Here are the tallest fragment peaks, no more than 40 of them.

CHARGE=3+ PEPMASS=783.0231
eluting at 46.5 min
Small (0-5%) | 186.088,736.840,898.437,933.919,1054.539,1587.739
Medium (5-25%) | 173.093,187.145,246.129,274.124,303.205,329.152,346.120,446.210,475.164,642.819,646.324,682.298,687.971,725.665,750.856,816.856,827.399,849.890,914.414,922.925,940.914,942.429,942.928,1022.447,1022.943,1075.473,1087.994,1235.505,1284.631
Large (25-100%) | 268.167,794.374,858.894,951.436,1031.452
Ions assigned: y17++ at 951.436 | y18++ at 1031.452 | b3-H2O at 268.167 | y15++ at 858.894 | y14++ at 794.374 | y19++ at 1087.994 | y7 at 827.399 | b2 at 173.093 | y18+++ at 687.971 | y18-NH3++ at 1022.943 | int LC(+57.02) at 274.124 | int PGKDTF at 646.324 | y17-NH3++ at 942.928 | int C(+57.02)GQ at 346.120 | y16-NH3++ at 914.414 | y16++ at 922.925 | y19+++ at 725.665 | y17-H2O++ at 942.429 | y13++ at 750.856 | y11++ at 642.819 | y18-H2O++ at 1022.447 | y15-H2O++ at 849.890 | y11 at 1284.631 | y2 at 329.152 | int C(+57.02)GQE at 475.164 | b4 at 446.210 | int LC(+57.02)-CO at 246.129 | y9 at 1054.539 | int GQ at 186.088 | y14 at 1587.739 | y8 at 898.437
Top hit: ATLC(+57.02)GQESTDTERAPGKDTFY
Conf.: 99%
Close rivals: none in contention
Elemental formula: C98H151N27O38S
Share of listed intensity explained: 90%
Bonds covered: 12 of 20
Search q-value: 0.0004
Source protein: Mannan-binding lectin serine protease 2 (MASP2, O00187)
Position in protein: 87-107
Species: Homo sapiens
Order not shown by the fragments: A1-T2, T9-D10, T11-E12, P15-T19, F20-Y21

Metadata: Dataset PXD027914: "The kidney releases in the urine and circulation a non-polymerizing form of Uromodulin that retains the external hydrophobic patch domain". Source species: Homo sapiens. Sample conditions: method: Orbitrap Fusion Lumos, chymotrypsin digest, EThcD. Digestion protease: chymotrypsin. The fragmentation method was HCD.